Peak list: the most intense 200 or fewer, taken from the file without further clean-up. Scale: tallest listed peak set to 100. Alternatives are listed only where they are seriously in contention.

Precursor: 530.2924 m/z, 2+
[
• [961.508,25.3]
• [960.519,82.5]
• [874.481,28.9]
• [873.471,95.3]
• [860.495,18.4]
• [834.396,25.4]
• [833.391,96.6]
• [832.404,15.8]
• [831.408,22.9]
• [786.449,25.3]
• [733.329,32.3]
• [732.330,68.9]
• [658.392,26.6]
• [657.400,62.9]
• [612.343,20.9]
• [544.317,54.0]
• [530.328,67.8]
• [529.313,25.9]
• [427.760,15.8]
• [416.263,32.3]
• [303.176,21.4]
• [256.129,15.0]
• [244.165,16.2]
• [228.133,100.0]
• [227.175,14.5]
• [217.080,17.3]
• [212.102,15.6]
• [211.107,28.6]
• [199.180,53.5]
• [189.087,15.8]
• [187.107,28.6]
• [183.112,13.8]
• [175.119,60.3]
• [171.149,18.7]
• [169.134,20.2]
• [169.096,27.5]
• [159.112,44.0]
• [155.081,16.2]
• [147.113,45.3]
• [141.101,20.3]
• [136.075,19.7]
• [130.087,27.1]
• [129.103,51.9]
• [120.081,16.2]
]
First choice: VSSELQIQR
Assignment confidence: high, 99%
Other possibilities: none in contention
PTMs: none; Chemical formula: C44H78N14O16; Theoretical neutral mass: 1058.5720 Da; Precursor error: -1.7 ppm; Explained intensity: 39%; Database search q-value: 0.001; Protein match: Peptidyl-prolyl cis-trans isomerase FKBP9 (Fkbp9, Q66H94); Position in protein: 32-40; Species: Rattus norvegicus; Measured neutral mass: 1058.570 Da
Ions assigned: 175.119 is y1, 303.176 is y2, 416.263 is y3, 544.317 is y4, 657.400 is y5, 786.449 is y6, 873.471 is y7, 960.519 is y8, 187.107 is b2, 169.096 is b2-18, 256.129 is b3-18, 159.112 is a2, 189.087 is int SE-28, 217.080 is int SE, 874.481 is y7+i

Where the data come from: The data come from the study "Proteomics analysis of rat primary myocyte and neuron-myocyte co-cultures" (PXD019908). The sample derives from Rattus norvegicus. The peptides come from proteins digested with trypsin. Analysis was carried out on Q Exactive.